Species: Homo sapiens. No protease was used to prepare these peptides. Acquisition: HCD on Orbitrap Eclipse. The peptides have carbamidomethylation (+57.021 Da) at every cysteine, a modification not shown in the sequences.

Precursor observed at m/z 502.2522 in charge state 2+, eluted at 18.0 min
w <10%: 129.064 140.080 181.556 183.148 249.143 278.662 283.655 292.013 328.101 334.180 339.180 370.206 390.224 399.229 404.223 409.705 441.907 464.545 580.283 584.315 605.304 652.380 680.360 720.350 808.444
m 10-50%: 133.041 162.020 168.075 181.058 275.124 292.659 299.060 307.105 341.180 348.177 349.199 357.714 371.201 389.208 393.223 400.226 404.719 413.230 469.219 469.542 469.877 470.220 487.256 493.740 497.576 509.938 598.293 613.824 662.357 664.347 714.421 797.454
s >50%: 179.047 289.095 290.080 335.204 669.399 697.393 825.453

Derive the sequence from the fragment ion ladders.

Neutral precursor mass: 1002.490 Da, from m/z 502.2522 at charge 2+.

b-ion series, N-terminus onward, starting at 1.007 (a proton):
b 400.226: +399.219 = an unread stretch
b 487.256: +87.030 = S
b 584.315: +97.059 = P
b 697.393: +113.078 = L/I
b 825.453: +128.060 = Q
End of the b ladder to MH+ - H2O: 160.03 = C(+57.02)

Reading, N- to C-terminus: (399.219 Da)SPLQC (unresolved stretches are given as masses). I and L are not distinguished.

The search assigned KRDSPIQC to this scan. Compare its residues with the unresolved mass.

399.219 = KRD (calculated 399.223)
The peptide's calculated mass is 1002.492 Da.

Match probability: 99%
What each peak is:
133.041: imm. C(cam)
179.047: y1
283.655: b5-H2O^2
289.095: y2-H2O
290.080: y2-NH3
292.659: b5^2
307.105: y2
349.199: b6^2
400.226: b3
404.223: b7-H2O^2
404.719: b7-NH3^2
413.230: b7^2
487.256: b4
493.740: precursor-NH3^2
584.315: b5
669.399: a6
680.360: b6-NH3
697.393: b6
797.454: a7
825.453: b7